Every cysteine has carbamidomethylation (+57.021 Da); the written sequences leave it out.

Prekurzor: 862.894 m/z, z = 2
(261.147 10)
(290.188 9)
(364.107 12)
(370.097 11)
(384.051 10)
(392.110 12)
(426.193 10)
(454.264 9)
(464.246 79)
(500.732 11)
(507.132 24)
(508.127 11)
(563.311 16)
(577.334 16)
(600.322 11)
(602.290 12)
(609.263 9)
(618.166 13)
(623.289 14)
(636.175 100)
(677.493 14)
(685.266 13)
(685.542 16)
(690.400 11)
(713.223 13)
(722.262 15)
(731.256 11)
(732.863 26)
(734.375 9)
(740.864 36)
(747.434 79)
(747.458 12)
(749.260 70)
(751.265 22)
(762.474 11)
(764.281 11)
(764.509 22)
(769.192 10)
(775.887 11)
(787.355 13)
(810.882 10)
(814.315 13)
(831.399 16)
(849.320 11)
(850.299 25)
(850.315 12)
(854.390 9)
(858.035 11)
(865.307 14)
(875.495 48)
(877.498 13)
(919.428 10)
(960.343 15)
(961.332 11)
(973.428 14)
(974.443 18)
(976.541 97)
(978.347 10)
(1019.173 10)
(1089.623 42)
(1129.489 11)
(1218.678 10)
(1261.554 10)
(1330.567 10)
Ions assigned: {"a3": 364.107, "b3": 392.110, "y4": 464.246, "b4": 507.132, "y5": 577.334, "b5-H2O": 618.166, "b5": 636.175, "b6-CH4SO": 685.266, "b6-H2O": 731.256, "y13++": 740.864, "y7": 747.434, "b6": 749.260, "b7": 850.315, "precursor-NH3++": 854.390, "y8": 875.495, "b8-H2O": 960.343, "b8-NH3": 961.332, "y9": 976.541, "b8": 978.347, "y10": 1089.623, "y11": 1218.678, "b11": 1261.554, "b12-H2O": 1330.567}
Rank 1: DEM(ox)DEITQGLISVMK
Chance of being right: 99%
Alternative assignments: none found
Modifications: oxidation on M3
Elemental formula: C71H121N17O28S2
Calculated mass: 1723.8008 Da
Explained intensity: 58%
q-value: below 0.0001

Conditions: Washed sperm were sonicated in lysis buffer, and protein was quantified by BCA and digested with trypsin. Peptides were separated on a 25 cm C18 column with a nanoElute UHPLC and analysed label-free on a timsTOF Pro in PASEF mode. Sample details: organism: Macaca fascicularis; material: sperm. Digest: trypsin. Measurements were performed with timsTOF Pro as the instrument.